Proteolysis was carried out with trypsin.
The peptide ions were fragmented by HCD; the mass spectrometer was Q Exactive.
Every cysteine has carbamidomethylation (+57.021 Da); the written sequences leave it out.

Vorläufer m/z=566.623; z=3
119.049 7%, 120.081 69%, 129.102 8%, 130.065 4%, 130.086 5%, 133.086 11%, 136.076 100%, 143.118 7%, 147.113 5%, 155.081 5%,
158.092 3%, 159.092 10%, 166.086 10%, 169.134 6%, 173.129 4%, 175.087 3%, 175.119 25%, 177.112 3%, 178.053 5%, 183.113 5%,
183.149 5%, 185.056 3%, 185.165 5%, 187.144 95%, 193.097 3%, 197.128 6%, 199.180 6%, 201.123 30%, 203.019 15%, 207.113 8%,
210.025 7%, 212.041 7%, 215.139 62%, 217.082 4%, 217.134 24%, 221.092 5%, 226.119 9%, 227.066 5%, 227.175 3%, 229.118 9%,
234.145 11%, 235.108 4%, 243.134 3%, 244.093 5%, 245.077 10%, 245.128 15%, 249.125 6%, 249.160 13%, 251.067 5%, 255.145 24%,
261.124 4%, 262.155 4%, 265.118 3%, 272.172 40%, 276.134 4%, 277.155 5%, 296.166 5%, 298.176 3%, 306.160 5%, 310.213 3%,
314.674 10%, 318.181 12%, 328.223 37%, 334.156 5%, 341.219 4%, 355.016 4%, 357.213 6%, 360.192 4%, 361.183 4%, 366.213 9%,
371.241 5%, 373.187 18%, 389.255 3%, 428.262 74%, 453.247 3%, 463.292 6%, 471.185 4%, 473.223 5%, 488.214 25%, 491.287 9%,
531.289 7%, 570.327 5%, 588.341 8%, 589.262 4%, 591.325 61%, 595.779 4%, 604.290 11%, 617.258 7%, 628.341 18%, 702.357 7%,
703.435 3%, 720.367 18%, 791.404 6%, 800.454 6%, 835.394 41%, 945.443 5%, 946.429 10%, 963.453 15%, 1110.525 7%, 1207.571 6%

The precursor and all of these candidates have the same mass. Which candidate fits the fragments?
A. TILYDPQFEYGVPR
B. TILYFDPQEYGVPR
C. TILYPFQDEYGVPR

C, i.e. TILYPFQDEYGVPR.

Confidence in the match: 99%
Peak assignments: [(175.12, "y1"), (272.17, "y2"), (371.24, "y3"), (428.26, "y4"), (591.33, "y5"), (296.17, "y5²⁺"), (720.37, "y6"), (835.39, "y7"), (963.45, "y8"), (1110.53, "y9"), (1207.57, "y10"), (604.29, "y10²⁺"), (215.14, "b2"), (328.22, "b3"), (491.29, "b4"), (588.34, "b5"), (158.09, "y1-NH3"), (255.15, "y2-NH3"), (702.36, "y6-H2O"), (945.44, "y8-H2O"), (946.43, "y8-NH3"), (473.22, "y8-H2O²⁺"), (595.78, "y10-NH3²⁺"), (197.13, "b2-H2O"), (310.21, "b3-H2O"), (570.33, "b5-H2O"), (187.14, "a2"), (463.29, "a4"), (193.10, "int. YG-CO"), (199.18, "int. IL-CO"), (217.08, "int. DE-CO"), (217.13, "int. PF-CO"), (221.09, "int. YG"), (227.07, "int. DE-H2O"), (227.18, "int. IL"), (244.09, "int. QD"), (245.08, "int. DE"), (245.13, "int. PF"), (249.16, "int. LY-CO"), (261.12, "int. YP"), (276.13, "int. FQ"), (277.16, "int. LY"), (373.19, "int. PFQ"), (488.21, "int. PFQD"), (617.26, "int. PFQDE"), (120.08, "imm. F"), (136.08, "imm. Y")]